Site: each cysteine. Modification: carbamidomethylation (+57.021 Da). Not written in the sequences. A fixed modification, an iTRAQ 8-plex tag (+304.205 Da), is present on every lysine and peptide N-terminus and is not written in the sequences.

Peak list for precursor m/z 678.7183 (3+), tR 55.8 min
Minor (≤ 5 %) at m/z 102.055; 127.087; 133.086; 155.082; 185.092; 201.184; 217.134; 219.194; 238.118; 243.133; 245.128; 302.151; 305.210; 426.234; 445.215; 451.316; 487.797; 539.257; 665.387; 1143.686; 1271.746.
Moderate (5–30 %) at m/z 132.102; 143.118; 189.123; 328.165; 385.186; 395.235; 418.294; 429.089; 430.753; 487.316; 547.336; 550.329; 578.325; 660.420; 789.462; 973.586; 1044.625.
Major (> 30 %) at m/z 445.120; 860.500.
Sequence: IEIEAIAVQGPFTTAGL
Certainty: very strong, 99%
Not ruled out: -
Molecular formula: C86[13C]7H152N21[15N]O28
Error: -1.0 ppm
Matched intensity: 40%
Bond coverage: 11 of 16
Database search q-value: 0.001
Source protein: 2-iminobutanoate/2-iminopropanoate deaminase (Rida, P52759)
Position in protein: 121-137
Precursor neutral mass: 2033.133 Da
Fragment matches: b5+ at 860.50, b4+ at 789.46, b1+ at 418.29, b2+ at 547.34, b3+ at 660.42, b7+ at 1044.63, b6+ at 973.59, y2+ at 189.12, y1+ at 132.10, b8+ at 1143.69, tag ion at 305.21, imm. E at 102.06, int GPF at 302.15, b9+ at 1271.75

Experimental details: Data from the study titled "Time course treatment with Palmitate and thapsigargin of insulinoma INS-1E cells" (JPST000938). In terms of species, the sample is from Rattus rattus. Recorded for this sample: material: INS-1E insulinoma cells; strain: INS-1E. The protease here was trypsin. The instrument was LTQ Orbitrap Velos, and the fragmentation method was HCD.